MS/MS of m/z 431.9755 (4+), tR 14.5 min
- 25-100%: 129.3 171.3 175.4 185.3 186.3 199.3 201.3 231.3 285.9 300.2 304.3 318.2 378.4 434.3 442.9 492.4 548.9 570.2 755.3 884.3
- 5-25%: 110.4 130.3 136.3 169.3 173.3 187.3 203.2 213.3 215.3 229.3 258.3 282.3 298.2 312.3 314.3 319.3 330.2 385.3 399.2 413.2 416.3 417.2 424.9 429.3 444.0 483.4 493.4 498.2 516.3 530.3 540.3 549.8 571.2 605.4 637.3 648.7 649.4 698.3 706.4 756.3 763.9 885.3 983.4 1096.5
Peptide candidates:
- VVDDSILVEGKHEER - confident, 99%
Modified residues: none | Molecular formula: C73H121N21O27 | Calculated mass: 1723.8741 Da | Bond coverage: 12 of 14 | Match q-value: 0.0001 | Protein: Heat shock protein 26 (Hsp26, P02517) | Protein's organism: Drosophila melanogaster | Measured neutral mass: 1723.873 Da | Residues whose order the peaks leave open: H12-E13
Matched peaks:
175.4: y_1 +R
304.3: y_2 +E
570.2: y_4 +HE
698.3: y_5 +K
755.3: y_6 +G
378.4: y_6^2+
884.3: y_7 +E
442.9: y_7^2+
983.4: y_8 +V
492.4: y_8^2+
1096.5: y_9 +L
548.9: y_9^2+
605.4: y_10^2+ +I
648.7: y_11^2+ +S
706.4: y_12^2+ +D
763.9: y_13^2+ +D
314.3: b_3 +VVD
429.3: b_4 +D
516.3: b_5 +S
498.2: b_5-H2O
285.9: y_4^2+ or a_3
571.2: y_4 M+1
756.3: y_6 M+1
885.3: y_7 M+1

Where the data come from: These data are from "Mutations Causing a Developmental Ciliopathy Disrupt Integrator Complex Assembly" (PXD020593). Species listed for the study: Drosophila melanogaster and Homo sapiens. The proteins had been digested by trypsin. MS instrument: Orbitrap Fusion. Fragment masses are of low resolution, good to about 0.5 m/z.